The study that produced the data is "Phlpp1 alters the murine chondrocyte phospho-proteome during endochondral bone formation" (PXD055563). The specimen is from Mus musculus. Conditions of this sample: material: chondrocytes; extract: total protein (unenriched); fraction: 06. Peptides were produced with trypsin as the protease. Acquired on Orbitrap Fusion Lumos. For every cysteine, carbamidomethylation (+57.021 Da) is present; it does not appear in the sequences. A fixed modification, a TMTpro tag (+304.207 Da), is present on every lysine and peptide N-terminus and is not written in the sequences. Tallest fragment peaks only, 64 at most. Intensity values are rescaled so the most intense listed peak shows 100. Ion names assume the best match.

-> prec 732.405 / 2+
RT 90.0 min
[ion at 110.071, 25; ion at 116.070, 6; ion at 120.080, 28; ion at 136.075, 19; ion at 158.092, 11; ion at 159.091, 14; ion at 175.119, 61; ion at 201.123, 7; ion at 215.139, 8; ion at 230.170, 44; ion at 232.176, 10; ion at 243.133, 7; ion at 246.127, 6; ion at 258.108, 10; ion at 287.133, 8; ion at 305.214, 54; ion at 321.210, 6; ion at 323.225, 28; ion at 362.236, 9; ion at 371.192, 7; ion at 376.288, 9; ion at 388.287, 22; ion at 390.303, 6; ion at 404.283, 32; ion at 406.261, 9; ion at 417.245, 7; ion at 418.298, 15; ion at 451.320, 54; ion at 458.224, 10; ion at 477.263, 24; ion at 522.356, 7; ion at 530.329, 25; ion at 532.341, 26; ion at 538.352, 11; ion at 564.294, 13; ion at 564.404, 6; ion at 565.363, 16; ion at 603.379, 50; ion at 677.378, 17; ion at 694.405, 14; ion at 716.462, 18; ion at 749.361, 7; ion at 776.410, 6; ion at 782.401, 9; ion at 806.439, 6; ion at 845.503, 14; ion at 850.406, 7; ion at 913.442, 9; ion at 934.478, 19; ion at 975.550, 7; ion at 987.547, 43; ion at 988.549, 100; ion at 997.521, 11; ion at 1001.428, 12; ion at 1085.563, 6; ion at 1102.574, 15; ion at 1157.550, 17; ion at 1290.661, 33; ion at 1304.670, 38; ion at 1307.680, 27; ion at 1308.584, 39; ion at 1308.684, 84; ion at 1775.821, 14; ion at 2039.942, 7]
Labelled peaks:
y1	175.12
y3	417.25
y4	530.33
y8	987.55
y9	1102.57
b1	362.24
b2	477.26
b3	564.29
b4	677.38
b6	934.48
y1-NH3	158.09
y2-NH3	287.13
cleaved tag	305.21
Likeliest peptide: GN(deam)SLQEILER (0.99)
Formula: C56[13C]7H107N15[15N]2O22
Theoretical neutral mass: 1462.7952 Da
Matched intensity: 24%
Backbone bonds with an ion: 7 of 9
Source protein: Vigilin (Hdlbp, Q8VDJ3)
Order not shown by the fragments: Q5-E6, L8-E9